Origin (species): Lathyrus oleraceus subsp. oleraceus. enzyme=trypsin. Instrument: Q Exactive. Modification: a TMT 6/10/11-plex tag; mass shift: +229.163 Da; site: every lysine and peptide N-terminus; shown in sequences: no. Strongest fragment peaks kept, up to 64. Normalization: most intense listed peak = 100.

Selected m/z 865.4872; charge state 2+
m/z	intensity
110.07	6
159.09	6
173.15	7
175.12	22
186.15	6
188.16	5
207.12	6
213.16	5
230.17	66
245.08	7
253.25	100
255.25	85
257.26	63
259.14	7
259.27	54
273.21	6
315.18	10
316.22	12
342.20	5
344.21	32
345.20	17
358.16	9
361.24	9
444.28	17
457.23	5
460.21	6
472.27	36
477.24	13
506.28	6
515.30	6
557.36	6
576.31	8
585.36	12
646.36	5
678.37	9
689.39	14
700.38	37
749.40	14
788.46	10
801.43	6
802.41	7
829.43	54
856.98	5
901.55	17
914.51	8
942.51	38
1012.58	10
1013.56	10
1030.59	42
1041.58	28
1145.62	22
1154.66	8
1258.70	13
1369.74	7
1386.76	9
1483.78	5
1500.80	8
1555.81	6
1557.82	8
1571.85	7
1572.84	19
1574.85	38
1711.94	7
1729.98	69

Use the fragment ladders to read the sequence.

A neutral mass of 1728.960 Da follows from the precursor at m/z 865.4872 with charge 2+.

Take water plus a proton (19.018) as the start and read the y series from the C-terminus:
y1 175.12: +156.10 = R
y 477.24: +302.12 = a stretch that the mass alone does not identify
y 576.31: +99.07 = V
y 689.39: +113.08 = L/I
y 788.46: +99.07 = V
y 901.55: +113.09 = L/I
y 1030.59: +129.04 = E
y 1145.62: +115.03 = D
y 1258.70: +113.08 = L/I
y 1386.76: +128.06 = Q
Final y -> MH+: 343.21 = N with the terminal +229.16

b series (read from the N-terminus; start 1.007, a proton):
b1 344.21: +343.20 = N with the terminal +229.16
b2 472.27: +128.06 = Q
b3 585.36: +113.09 = L/I
b4 700.38: +115.02 = D
b5 829.43: +129.05 = E
b6 942.51: +113.08 = L/I
b7 1041.58: +99.07 = V
b8 1154.66: +113.08 = L/I

Reading, N- to C-terminus: NQLDELVLV<gap 302.12>R (unresolved stretches are given as masses). Read L as L or I.

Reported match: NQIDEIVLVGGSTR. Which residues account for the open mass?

GGST accounts for the 302.12 gap (calc. 302.123).
Total: 1728.957 Da calculated, 1728.960 Da from the precursor.

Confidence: confident, 99%
Fragment ions: y1 175.12; int IV 213.16; whole tag 230.17; int DE 245.08; y2-NH3 259.14; a1 316.22; int EIV 342.20; b1 344.21; y7++ 345.20; int IDE 358.16; a2 444.28; int DEIV 457.23; y5-NH3 460.21; b2 472.27; y5 477.24; a3 557.36; y6 576.31; b3 585.36; y7 689.39; b4 700.38; y8 788.46; a5 801.43; b5 829.43; precursor-NH3++ 856.98; y9 901.55; a6 914.51; b6 942.51; y10-H2O 1012.58; y10-NH3 1013.56; y10 1030.59; b7 1041.58; y11 1145.62; b8 1154.66; y12 1258.70; y13-NH3 1369.74; y13 1386.76; precursor 1729.98